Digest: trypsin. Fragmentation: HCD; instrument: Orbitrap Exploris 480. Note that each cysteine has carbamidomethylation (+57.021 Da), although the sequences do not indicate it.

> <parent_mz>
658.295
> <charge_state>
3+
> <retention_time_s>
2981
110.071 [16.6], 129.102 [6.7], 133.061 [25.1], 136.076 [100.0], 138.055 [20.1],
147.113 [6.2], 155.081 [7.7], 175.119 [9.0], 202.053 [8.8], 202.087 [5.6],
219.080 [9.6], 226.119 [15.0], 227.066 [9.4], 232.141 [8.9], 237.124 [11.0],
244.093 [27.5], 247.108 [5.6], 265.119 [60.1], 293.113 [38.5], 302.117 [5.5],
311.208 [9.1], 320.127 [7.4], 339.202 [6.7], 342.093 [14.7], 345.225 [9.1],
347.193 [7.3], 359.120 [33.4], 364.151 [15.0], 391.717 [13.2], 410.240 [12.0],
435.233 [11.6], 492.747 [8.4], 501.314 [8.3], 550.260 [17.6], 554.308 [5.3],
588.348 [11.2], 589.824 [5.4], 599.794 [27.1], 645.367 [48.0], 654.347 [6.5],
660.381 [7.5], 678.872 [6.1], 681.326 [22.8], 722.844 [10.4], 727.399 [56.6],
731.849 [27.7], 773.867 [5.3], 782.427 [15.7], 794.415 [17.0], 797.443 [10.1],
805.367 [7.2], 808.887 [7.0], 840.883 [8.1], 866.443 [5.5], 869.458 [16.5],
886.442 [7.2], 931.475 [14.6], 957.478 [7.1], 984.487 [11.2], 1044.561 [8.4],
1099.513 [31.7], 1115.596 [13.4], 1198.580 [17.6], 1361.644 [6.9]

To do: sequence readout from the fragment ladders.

A precursor at m/z 658.295 with charge 3+ means a neutral mass of 1971.863 Da.

y ions in order from the C-terminus, measured from water plus a proton (19.018):
y1 175.119: +156.101 = R
y2 232.141: +57.022 = G
y3 345.225: +113.084 = L/I
y? 501.314: +156.089 = possibly R, or G + V
y? 588.348: +87.034 = S
y? 645.367: +57.019 = G
y? 782.427: +137.060 = H
y? 869.458: +87.031 = S
y? 984.487: +115.029 = D
y? 1099.513: +115.026 = D
y? 1198.580: +99.067 = V
y? 1361.644: +163.064 = Y
The gap from the last y ion to the whole peptide (MH+) is 611.23, which corresponds to residues left unassigned

Here is the b series, read from the N-terminus and starting from a proton (1.007):
b2 293.113: +292.106 = possibly E + Y
b3 364.151: +71.038 = A

Across the two ladders, b 364.151 to the complement of y 1361.644: 248.08 = possibly M(+15.99) + T

Putting the steps together: {292.106}A{248.08}YVDDSHGS{156.089}LGR. This is not a full sequence. Leu and Ile weigh the same, so both are written L.

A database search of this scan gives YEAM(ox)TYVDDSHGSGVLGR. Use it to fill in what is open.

292.106 Da is YE, whose residues add up to 292.106.
248.08 Da is M(ox)T, whose residues add up to 248.083.
156.089 Da is GV, whose residues add up to 156.090.
Total: 1971.863 Da calculated, 1971.863 Da from the precursor.

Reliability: near certain
Ions assigned: imm H 110.07; imm Y 136.08; y1 175.12; int. AM(ox) 219.08; y2 232.14; a2 265.12; b2 293.11; int. AM(ox)T-H2O 302.12; int. AM(ox)T 320.13; y3 345.23; b3 364.15; y8^2+ 391.72; y9^2+ 435.23; y10^2+ 492.75; y5 501.31; y11^2+ 550.26; y6 588.35; y12^2+ 599.79; y7 645.37; y13^2+ 681.33; y14-H2O^2+ 722.84; y14^2+ 731.85; y8 782.43; y15^2+ 805.37; y16-CH4SO^2+ 808.89; y16^2+ 840.88; y9 869.46; y10 984.49; y11 1099.51; y12 1198.58; y13 1361.64
Likely co-fragmented peptide: DQNYPGAIAIHHPNVAEK, 3+, precursor 658.67. Ions: y1 147.11; b2 244.09; y3 347.19; y7 794.42; y8 931.48; y9 1044.56; y10 1115.60